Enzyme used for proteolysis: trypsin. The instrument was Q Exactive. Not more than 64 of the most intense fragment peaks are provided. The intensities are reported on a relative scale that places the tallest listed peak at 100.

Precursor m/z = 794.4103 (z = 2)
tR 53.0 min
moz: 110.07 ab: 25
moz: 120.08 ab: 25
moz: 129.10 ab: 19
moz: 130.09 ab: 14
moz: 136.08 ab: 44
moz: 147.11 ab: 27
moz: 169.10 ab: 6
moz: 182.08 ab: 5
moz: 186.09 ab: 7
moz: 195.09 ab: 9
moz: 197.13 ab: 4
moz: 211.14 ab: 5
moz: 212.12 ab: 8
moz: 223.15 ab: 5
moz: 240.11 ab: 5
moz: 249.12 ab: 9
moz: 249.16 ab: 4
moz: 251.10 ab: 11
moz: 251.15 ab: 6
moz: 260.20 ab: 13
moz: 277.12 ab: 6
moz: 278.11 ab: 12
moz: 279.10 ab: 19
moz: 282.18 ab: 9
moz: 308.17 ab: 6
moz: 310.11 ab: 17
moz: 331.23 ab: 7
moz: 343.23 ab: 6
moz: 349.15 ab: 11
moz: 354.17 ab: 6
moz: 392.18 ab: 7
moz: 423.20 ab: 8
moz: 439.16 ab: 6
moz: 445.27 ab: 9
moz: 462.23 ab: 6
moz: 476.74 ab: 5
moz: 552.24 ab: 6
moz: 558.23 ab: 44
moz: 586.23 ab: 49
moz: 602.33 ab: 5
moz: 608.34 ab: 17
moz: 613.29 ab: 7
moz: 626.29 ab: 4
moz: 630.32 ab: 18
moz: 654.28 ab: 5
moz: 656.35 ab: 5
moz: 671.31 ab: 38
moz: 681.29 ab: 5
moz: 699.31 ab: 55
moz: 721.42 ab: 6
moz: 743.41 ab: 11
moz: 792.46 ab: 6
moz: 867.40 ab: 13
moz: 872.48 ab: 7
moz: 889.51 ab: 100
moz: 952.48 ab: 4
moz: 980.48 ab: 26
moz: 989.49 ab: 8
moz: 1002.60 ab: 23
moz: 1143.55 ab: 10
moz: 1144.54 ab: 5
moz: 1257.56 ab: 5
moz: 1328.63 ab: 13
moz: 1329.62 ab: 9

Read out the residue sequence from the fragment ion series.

Precursor: m/z 794.4103; charge: 2+; neutral mass: 1586.806 Da.

y ladder from the C-terminus, baseline water + proton = 19.018:
y1 147.11: +128.09 = K
y2 260.20: +113.09 = L/I
y3 331.23: +71.03 = A
y4 445.27: +114.04 = N
y5 608.34: +163.07 = Y
y6 721.42: +113.08 = L/I
y7 792.46: +71.04 = A
y8 889.51: +97.05 = P
y9 1002.60: +113.09 = L/I
Gap between the last y ion and the whole peptide (MH+): 585.21 = unidentified residues

b-ion ladder, read starting at the N-terminus, from a single proton (1.007):
b2 277.12: +276.11 = tentatively E + F, order unknown
b(n) 586.23: +309.11 = unidentified residues
b(n) 699.31: +113.08 = L/I
b(n) 867.40: +168.09 = tentatively A + P, order unknown
b(n) 980.48: +113.08 = L/I
b(n) 1143.55: +163.07 = Y
b(n) 1328.63: +185.08 = tentatively A + N, or G + Q, order unknown
Between the last b ion and the whole peptide (MH+ - H2O): 241.17 = tentatively K + L/I, order unknown

The steps fix [276.11 Da][309.11 Da]LPALYNALK, where a mass stands for residues that they leave open. L = Leu or Ile.

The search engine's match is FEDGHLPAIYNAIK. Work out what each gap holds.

Gap 276.11 -> FE (276.111)
Gap 309.11 -> DGH (309.107)
Total: 1586.809 Da calculated, 1586.806 Da from the precursor.

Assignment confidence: very strong, 99%
Fragment ions:
immonium H	110.07
immonium F	120.08
y1-18	129.10
y1-17	130.09
immonium Y	136.08
y1	147.11
internal PA	169.10
internal NA	186.09
internal GH	195.09
internal LP	211.14
internal HL-28	223.15
a2	249.12
internal HL	251.15
y2	260.20
b2	277.12
internal YN	278.11
internal LPA	282.18
internal GHL	308.17
internal DGH	310.11
y3	331.23
internal YNA	349.15
internal DGHL	423.20
internal EDGH	439.16
y4	445.27
internal AIYN	462.23
a5	558.23
b5	586.23
y5	608.34
internal PAIYNA	630.32
y12(2+)	656.35
a6	671.31
b6-18	681.29
b6	699.31
y6	721.42
y7	792.46
b8	867.40
y8-17	872.48
y8	889.51
a9	952.48
b9	980.48
y9	1002.60
b10	1143.55
b12	1328.63